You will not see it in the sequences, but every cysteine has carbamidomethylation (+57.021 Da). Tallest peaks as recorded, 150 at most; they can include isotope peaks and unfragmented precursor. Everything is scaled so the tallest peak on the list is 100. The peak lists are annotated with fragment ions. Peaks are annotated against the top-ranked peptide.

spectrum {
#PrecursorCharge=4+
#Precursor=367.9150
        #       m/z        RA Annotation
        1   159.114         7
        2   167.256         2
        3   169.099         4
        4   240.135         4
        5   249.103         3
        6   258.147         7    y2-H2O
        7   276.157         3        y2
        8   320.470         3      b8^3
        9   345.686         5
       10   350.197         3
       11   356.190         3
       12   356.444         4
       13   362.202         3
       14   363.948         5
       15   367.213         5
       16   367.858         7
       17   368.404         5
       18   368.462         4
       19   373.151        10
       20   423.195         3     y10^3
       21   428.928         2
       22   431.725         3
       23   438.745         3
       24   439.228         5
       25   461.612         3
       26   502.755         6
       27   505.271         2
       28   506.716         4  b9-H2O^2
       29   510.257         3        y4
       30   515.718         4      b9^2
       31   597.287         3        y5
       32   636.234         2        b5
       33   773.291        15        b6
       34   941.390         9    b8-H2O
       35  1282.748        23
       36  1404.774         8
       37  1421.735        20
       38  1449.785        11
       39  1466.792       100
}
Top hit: SNHHCHVSAYEK
Assignment confidence: confident, 99%
Alternative assignments: none
Modifications: only the fixed ones
Calculated monoisotopic mass: 1467.6313 Da
Mass error: -0.3 ppm
Explained intensity: 18%
Bond coverage: 7 of 11
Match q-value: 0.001
Protein: Sentrin-specific protease 1 (SENP1, Q9P0U3)
Organism: Homo sapiens
Neutral mass: 1467.631 Da

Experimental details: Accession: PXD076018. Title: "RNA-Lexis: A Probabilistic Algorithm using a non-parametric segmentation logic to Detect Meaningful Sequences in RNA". Species of origin: Homo sapiens. Digestion: trypsin. Instrument of acquisition: Orbitrap Exploris 480. Fragments with a clear isotope pattern were recalculated as singly charged ions.